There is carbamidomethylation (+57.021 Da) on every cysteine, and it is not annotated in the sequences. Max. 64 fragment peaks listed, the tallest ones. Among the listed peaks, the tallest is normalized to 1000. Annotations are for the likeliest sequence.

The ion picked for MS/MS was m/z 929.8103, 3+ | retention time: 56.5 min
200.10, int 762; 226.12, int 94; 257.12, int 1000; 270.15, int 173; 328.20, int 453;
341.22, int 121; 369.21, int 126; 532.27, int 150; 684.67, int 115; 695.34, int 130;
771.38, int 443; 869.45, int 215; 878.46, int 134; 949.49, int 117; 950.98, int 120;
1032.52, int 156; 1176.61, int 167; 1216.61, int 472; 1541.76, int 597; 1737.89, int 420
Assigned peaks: 878.46 [y7], 949.49 [y8], 1176.61 [y10], 1541.76 [y13], 771.38 [y13 2+], 1737.89 [y15], 869.45 [y15 2+], 950.98 [y16 2+], 1032.52 [y17 2+], 1216.61 [y21 2+], 200.10 [b2], 257.12 [b3], 270.15 [internal-PTA], 369.21 [internal-VPTA], 532.27 [internal-PTAVY], 695.34 [internal-PTAVYY]
Proposed peptide: AQGVPTAVYYPVPMHVQAPYAQFPR [fairly confident]
Modifications: none | Chemical formula: C131H191N33O33S | Calculated mass: 2786.4003 Da | Precursor mass error: +3.2 ppm | Bond coverage: 10 of 24 | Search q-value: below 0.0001 | Protein match: 3-amino-5-hydroxybenzoic acid synthase family (CCNA_03726, A0A0H3CCY7) | Organism: Caulobacter vibrioides

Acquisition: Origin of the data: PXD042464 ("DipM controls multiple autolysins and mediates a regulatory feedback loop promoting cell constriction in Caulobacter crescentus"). Organism(s): Caulobacter vibrioides. Proteins were subjected to digestion with trypsin. Spectra were acquired by HCD fragmentation; the instrument was Q Exactive Plus.